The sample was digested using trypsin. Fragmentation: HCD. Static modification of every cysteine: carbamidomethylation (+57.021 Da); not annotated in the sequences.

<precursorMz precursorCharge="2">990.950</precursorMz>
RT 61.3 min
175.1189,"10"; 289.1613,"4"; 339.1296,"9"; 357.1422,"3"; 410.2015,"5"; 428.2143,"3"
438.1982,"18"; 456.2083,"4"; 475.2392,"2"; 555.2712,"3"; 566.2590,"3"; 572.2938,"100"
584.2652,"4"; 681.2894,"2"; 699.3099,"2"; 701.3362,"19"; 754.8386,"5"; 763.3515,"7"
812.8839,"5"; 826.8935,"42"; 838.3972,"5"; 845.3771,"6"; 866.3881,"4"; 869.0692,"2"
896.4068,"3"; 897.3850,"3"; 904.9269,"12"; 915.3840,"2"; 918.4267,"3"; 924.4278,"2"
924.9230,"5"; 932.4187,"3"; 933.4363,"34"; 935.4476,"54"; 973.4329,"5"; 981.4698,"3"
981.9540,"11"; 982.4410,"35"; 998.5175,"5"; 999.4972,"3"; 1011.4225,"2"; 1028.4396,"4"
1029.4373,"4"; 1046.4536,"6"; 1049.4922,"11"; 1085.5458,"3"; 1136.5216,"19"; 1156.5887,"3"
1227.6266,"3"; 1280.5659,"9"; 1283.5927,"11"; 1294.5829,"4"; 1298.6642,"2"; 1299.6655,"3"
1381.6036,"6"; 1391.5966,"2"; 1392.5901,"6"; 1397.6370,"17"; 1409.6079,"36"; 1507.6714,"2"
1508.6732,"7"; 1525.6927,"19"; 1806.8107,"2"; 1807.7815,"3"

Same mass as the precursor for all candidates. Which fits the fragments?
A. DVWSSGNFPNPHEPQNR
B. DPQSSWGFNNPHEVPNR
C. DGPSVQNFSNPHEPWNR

C = DGPSVQNFSNPHEPWNR. Count of matched b and y ions: 4 for A, 4 for B and 24 for C.

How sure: 0.99
Interpreted peaks:
y1 175.12
y2 289.16
y3 475.24
y4 572.29
y5 701.34
y6 838.40
y7 935.45
y8 1049.49
y9 1136.52
y10 1283.59
y11 1397.64
y12 1525.69
y12++ 763.35
y13++ 812.88
y15++ 904.93
y16++ 933.44
b4 357.14
b5 456.21
b6 584.27
b8 845.38
b9 932.42
b10 1046.45
b12 1280.57
b13 1409.61
y4-NH3 555.27
y7-NH3 918.43
y12-H2O 1507.67
y12-NH3 1508.67
y12-NH3++ 754.84
y15-NH3++ 896.41
y16-H2O++ 924.43
y16-NH3++ 924.92
b4-H2O 339.13
b5-H2O 438.20
b6-H2O 566.26
b7-NH3 681.29
b9-NH3 915.38
b10-H2O 1028.44
b13-H2O 1391.60
b13-NH3 1392.59
a5 428.21
a13 1381.60
precursor-H2O++ 981.95
precursor-NH3++ 982.44
b10-H2O 13C 1029.44